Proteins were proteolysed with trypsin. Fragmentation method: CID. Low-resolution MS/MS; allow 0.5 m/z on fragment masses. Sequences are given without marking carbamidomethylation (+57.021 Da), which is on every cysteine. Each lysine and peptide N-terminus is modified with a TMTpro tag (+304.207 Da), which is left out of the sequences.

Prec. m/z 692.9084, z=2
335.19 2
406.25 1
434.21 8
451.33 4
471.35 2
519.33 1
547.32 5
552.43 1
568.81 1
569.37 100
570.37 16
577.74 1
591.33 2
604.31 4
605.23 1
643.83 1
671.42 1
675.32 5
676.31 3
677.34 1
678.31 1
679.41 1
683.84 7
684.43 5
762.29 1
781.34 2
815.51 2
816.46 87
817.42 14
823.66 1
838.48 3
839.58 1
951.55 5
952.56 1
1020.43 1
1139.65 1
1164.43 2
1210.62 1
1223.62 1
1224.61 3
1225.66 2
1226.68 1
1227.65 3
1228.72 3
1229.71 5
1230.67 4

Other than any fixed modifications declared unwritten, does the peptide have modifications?
No.

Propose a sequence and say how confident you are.
ELGPDPLLAR
Confidence in the match: 99%

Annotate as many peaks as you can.
y5	569.37
y8	838.48
y9	951.55
b1	434.21
b2	547.32
b3	604.31
b5	816.46
b8	1139.65
precursor-H2O^2+	683.84
y5 isotope	570.37
b3 isotope	605.23
b5 isotope	817.42
y8 isotope	839.58
y9 isotope	952.56

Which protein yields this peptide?
Interleukin-4 receptor subunit alpha (IL4R, P24394), residues 512 to 521.

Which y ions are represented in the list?
y5, y8 and y9.

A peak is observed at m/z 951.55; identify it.
m/z 951.55 is due to y9, that is, the last 9 residues (LGPDPLLAR), charge 1+.